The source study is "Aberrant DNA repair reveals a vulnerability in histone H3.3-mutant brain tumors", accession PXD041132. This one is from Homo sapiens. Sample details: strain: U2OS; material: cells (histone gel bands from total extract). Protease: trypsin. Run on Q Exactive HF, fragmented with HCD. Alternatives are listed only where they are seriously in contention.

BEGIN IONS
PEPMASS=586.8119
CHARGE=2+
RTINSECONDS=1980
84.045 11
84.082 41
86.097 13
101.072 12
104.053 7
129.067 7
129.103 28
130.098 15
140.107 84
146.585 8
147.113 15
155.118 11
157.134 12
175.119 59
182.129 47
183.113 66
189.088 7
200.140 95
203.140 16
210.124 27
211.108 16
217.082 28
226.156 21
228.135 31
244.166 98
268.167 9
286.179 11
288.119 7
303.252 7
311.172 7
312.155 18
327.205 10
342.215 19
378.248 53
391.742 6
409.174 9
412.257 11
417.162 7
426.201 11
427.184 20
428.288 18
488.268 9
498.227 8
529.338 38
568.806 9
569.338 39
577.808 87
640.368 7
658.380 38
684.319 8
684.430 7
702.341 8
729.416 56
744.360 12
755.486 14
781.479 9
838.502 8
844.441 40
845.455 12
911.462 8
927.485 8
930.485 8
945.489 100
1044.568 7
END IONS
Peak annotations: [(147.113, "y1+ +K"), (244.166, "y2+ +P"), (428.288, "y3+ +K[Propionyl]"), (529.338, "y4+ +T"), (658.380, "y5+ +E"), (729.416, "y6+ +A"), (844.441, "y7+ +D"), (945.489, "y8+ +T"), (1044.568, "y9+ +V"), (228.135, "b2+ +QV"), (129.103, "y1-H2O+"), (226.156, "y2-H2O+"), (640.368, "y5-H2O+"), (927.485, "y8-H2O+"), (210.124, "b2-H2O+"), (211.108, "b2-NH3+"), (311.172, "b3-H2O+"), (312.155, "b3-NH3+"), (426.201, "b4-H2O+"), (427.184, "b4-NH3+"), (101.072, "a1+"), (200.140, "a2+"), (577.808, "prec-H2O++"), (189.088, "internal TD-CO"), (217.082, "internal TD"), (268.167, "internal TK[Propionyl]-H2O"), (286.179, "internal TK[Propionyl]"), (288.119, "internal TDA"), (417.162, "internal TDAE"), (84.045, "immonium E-H2O"), (84.082, "immonium K-NH3")]
Top candidate: QVTDAETK[Propionyl]PK, 0.90
Modifications: propionylation on K8; Chemical formula: C50H85N13O19; Calculated monoisotopic mass: 1171.6085 Da; Precursor mass error: +0.7 ppm; Intensity explained: 60%; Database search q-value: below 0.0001; Source protein: Mitotic checkpoint protein BUB3 (BUB3, O43684); Position in protein: 315-324; Taxon: Homo sapiens